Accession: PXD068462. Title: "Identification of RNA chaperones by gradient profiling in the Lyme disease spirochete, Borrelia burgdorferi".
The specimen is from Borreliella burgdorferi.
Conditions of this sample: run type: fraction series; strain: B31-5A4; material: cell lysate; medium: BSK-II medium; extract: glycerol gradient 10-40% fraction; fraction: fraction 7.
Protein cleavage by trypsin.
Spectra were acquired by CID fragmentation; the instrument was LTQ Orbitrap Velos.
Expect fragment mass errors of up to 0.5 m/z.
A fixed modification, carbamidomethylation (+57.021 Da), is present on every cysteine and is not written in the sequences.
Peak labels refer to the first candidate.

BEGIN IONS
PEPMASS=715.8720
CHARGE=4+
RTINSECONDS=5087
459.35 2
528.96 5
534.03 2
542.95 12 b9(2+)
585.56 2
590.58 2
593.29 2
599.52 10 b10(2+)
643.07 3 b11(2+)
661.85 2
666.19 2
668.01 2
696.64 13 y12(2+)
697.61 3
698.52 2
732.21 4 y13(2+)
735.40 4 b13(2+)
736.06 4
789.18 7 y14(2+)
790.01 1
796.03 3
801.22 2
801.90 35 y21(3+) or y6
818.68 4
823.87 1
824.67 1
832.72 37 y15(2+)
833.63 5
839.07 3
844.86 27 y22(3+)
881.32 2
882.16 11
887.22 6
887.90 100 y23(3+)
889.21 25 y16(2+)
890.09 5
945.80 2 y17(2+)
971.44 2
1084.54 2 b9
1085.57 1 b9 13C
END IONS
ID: SLEEPMRQIISNAGFEGSIYIHQIK
Reliability: high
Modified residues: none; Elemental formula: C127H202N34O39S; Protein's organism: Borreliella burgdorferi; Residues the ladder does not order: S1-L2, E4-Q8, G14-K25